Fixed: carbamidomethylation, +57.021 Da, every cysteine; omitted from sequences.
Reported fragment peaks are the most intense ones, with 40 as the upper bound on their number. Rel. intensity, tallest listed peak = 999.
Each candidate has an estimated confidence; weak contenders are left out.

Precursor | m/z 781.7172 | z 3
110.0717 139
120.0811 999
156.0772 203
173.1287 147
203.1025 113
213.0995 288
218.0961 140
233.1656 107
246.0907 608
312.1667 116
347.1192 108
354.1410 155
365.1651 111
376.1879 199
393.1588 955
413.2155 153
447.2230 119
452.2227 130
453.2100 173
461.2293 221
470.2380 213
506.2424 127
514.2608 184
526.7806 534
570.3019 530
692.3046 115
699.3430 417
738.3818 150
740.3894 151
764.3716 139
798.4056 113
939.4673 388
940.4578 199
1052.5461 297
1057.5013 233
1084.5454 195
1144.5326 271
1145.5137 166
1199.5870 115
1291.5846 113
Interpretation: RNIGEPASNLFSGSDVGQTTVGH [very strong]
Modifications: none
Cleavages seen: 13 of 22
Precursor neutral mass: 2342.130 Da
Annotated peaks:
m/z 156.0772: y1
m/z 213.0995: y2
m/z 312.1667: y3
m/z 413.2155: y4
m/z 514.2608: y5
m/z 699.3430: y7
m/z 798.4056: y8
m/z 1057.5013: y11
m/z 1144.5326: y12
m/z 1291.5846: y13
m/z 570.3019: b5
m/z 738.3818: b7
m/z 939.4673: b9
m/z 470.2380: b9^2
m/z 1052.5461: b10
m/z 526.7806: b10^2
m/z 461.2293: b9-H2O^2
m/z 764.3716: b15-H2O^2
m/z 203.1025: internal TT
m/z 347.1192: internal SGSD
m/z 110.0717: immonium H
m/z 120.0811: immonium F

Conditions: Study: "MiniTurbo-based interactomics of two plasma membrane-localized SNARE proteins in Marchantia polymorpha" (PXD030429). Sample origin: Marchantia polymorpha. The study sets up miniTurbo-based proximity biotin labelling in the liverwort Marchantia polymorpha, using the plasma membrane SNARE proteins MpSYP12A and MpSYP13B as baits. Streptavidin pulldowns are compared with a Myc co-immunoprecipitation approach to identify candidate interactors of each SNARE. The protease here was trypsin. Data were collected with HCD fragmentation on Q Exactive.